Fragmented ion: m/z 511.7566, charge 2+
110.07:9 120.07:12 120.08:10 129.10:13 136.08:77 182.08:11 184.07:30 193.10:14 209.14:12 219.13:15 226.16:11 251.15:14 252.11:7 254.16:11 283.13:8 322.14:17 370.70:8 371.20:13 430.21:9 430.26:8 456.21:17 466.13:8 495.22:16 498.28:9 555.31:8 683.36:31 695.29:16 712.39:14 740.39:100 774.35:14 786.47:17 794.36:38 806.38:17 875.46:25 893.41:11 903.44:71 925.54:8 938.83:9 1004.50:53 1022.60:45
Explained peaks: {"120.07": "y1 +T", "283.13": "y2 +Y", "254.16": "b2 +RP", "498.28": "b4 +PF", "555.31": "b5 +G", "683.36": "b6 +Q", "740.39": "b7 +G", "370.70": "b7 2+", "903.44": "b8 +Y", "322.14": "y3-H2O", "712.39": "a7", "875.46": "a8", "430.21": "PFGQ internal", "120.08": "immonium F", "136.08": "immonium Y"}
Peptide candidates:
  RPPFGQGYT: 0.99
Calculated monoisotopic mass: 1021.4981 Da
Mass error: +0.5 ppm
Explained intensity: 49%
Cleavages seen: 6 of 8
Source protein: Protein TFG (TFG, Q92734)
Residues: 385-393

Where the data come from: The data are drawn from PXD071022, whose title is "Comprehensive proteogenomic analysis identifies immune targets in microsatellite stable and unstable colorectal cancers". Sample: Homo sapiens. Recorded for this sample: material: primary tumor tissue (colon); clinical group: colorectal adenocarcinoma; extract: HLA class I peptides (W6/32 immunoprecipitation). The peptides were measured without protease digestion. Instrument: Orbitrap Ascend.